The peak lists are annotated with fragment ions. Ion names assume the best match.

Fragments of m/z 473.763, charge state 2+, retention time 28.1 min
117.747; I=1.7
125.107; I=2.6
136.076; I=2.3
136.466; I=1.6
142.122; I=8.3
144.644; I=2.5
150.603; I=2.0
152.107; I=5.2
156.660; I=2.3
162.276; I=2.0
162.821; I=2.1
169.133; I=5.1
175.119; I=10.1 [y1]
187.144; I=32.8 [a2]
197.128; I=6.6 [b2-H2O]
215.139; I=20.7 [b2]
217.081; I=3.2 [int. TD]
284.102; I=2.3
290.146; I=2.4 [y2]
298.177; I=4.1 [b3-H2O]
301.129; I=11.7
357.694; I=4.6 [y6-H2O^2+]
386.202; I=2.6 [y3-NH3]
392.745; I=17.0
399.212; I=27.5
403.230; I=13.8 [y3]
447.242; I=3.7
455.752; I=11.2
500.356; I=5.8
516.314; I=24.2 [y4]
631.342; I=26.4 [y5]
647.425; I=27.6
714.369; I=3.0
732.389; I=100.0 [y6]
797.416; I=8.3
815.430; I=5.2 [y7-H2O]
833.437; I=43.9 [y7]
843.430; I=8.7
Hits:
- LTTDLLDR | 99%
Matched intensity: 65%
Organism: Ferrimicrobium acidiphilum
Neutral mass: 945.511 Da

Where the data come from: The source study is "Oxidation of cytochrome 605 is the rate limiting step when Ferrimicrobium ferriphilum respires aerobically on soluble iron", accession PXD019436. The sample derives from Ferrimicrobium acidiphilum DSM 19497. The sample: strain: DSM 19497; material: cells. Cleaved with trypsin. Data were collected with HCD fragmentation on Orbitrap Fusion.